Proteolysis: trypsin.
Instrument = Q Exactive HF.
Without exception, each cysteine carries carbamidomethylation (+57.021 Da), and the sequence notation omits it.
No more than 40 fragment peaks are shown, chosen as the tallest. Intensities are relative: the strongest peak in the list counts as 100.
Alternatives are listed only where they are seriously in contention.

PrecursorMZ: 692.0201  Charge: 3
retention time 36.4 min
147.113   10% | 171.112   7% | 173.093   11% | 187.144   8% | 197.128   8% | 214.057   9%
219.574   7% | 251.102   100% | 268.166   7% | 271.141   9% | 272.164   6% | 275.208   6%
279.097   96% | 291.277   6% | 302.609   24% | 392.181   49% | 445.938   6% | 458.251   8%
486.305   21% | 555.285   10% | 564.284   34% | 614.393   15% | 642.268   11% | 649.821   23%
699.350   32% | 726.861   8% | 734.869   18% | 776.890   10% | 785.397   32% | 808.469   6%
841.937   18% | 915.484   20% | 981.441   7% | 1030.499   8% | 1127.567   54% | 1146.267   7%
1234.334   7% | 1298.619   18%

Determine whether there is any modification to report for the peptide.
Nope.

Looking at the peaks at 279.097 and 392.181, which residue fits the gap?
Taking the difference yields 113.084, in agreement with leucine or isoleucine (L/I), residue mass 113.084.

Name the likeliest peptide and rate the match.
{"DYLLTAVGNPDGEDKPNKK": "firm, 99%"}

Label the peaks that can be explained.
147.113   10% y(1) | 171.112   7% internal-AV | 173.093   11% internal-TA | 187.144   8% ? | 197.128   8% ? | 214.057   9% ?
219.574   7% ? | 251.102   100% a(2) | 268.166   7% ? | 271.141   9% internal-VGN | 272.164   6% ? | 275.208   6% y(2)
279.097   96% b(2) | 291.277   6% ? | 302.609   24% ? | 392.181   49% b(3) | 445.938   6% ? | 458.251   8% y(8)++
486.305   21% y(4) | 555.285   10% y(10)-H2O++ | 564.284   34% y(10)++ | 614.393   15% y(5) | 642.268   11% internal-PDGEDK | 649.821   23% y(12)++
699.350   32% y(13)++ | 726.861   8% ? | 734.869   18% y(14)++ | 776.890   10% y(15)-NH3++ | 785.397   32% y(15)++ | 808.469   6% ?
841.937   18% y(16)++ | 915.484   20% y(8) | 981.441   7% ? | 1030.499   8% y(9) | 1127.567   54% y(10) | 1146.267   7% ?
1234.334   7% ? | 1298.619   18% y(12)

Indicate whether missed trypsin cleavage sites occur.
Missed cleavage count: 1; located after K18.

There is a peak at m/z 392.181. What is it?
The peak at m/z 392.181 is the ion b(3), which here means the first 3 residues (DYL), charge 1+.

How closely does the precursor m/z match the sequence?
From the calculated m/z, 692.0199, an error of +0.3 ppm follows.